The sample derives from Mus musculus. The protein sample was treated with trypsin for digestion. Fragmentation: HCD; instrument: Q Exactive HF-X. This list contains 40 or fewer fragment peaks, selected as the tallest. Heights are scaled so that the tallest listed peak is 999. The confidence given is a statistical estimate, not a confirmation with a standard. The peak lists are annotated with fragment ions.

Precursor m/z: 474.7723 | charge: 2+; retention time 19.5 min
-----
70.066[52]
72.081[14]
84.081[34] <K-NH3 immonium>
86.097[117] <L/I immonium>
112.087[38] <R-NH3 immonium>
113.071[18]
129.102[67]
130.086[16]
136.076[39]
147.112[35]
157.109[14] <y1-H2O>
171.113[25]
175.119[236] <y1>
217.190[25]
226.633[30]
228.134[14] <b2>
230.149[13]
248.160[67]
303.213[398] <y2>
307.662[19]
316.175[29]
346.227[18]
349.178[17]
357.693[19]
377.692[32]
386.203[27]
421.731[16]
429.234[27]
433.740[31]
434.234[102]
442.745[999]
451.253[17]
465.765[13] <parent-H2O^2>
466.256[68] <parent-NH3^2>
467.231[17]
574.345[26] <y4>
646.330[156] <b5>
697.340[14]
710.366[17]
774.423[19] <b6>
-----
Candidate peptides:
1. INFRDKR, probable
Formula: C41H69N15O11
Monoisotopic mass: 947.5301 Da
Mass error: -0.1 ppm
Cleavages seen: 4 of 6
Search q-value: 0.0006
Source protein: Serpin H1 (Serpinh1, P19324)
Organism: Mus musculus
Stretches of unproven order: I1-N2, R4-D5